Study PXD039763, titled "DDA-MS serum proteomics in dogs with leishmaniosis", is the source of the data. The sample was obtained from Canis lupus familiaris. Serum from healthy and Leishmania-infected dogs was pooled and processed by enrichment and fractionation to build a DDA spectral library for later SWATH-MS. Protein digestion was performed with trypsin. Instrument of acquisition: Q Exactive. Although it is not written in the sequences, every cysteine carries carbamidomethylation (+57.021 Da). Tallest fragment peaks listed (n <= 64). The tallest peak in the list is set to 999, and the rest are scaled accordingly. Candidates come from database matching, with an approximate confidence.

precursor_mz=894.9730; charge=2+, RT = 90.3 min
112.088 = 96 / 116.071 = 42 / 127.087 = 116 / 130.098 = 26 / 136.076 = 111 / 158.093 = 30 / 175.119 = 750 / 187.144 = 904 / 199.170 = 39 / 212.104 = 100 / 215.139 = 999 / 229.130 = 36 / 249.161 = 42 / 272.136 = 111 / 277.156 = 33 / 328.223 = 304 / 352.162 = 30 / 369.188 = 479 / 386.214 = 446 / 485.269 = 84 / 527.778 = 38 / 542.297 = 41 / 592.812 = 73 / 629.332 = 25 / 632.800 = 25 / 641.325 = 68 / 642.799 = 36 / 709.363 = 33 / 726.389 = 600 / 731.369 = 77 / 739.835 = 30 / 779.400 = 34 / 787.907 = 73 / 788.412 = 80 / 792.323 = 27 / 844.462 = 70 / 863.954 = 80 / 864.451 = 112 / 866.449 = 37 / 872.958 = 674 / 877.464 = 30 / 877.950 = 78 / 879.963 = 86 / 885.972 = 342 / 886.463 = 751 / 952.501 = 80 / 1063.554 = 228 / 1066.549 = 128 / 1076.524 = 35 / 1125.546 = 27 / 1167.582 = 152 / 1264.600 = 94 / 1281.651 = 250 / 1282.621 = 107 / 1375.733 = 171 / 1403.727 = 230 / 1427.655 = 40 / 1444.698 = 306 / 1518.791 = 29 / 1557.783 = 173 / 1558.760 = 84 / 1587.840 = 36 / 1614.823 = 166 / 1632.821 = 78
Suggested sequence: TIIYNTNSRPSGVPNR (high)
Molecular formula: C76H125N25O25
Error: +2.0 ppm
Matched intensity: 77%
Bond coverage: 8 of 15
Neutral mass: 1787.931 Da
Stretches of unproven order: T1-I2, Y4-N5, T6-N7, S8-R9, S11-V13, P14-N15
Assigned peaks: {"215.139": "b2", "187.144": "a2", "886.463": "precursor-NH3²⁺", "175.119": "y1", "726.389": "y7", "369.188": "y3-NH3", "386.214": "y3", "885.972": "precursor-H2O²⁺", "1444.698": "y13-NH3", "328.223": "b3", "1403.727": "b13", "1063.554": "b9", "1557.783": "y14-NH3", "1375.733": "a13", "1614.823": "b15", "1167.582": "y11-NH3", "1066.549": "y10-NH3", "136.076": "imm. Y", "272.136": "y2-NH3", "212.104": "internal PN", "112.088": "imm. R-NH3", "485.269": "y9²⁺", "952.501": "y9-NH3", "788.412": "y14²⁺ iso1", "731.369": "y13²⁺", "592.812": "y11²⁺", "787.907": "y14²⁺", "641.325": "y12-NH3²⁺", "249.161": "internal IY-CO", "779.400": "y14-NH3²⁺", "277.156": "internal IY", "709.363": "y7-NH3", "158.093": "y1-NH3", "629.332": "y6"}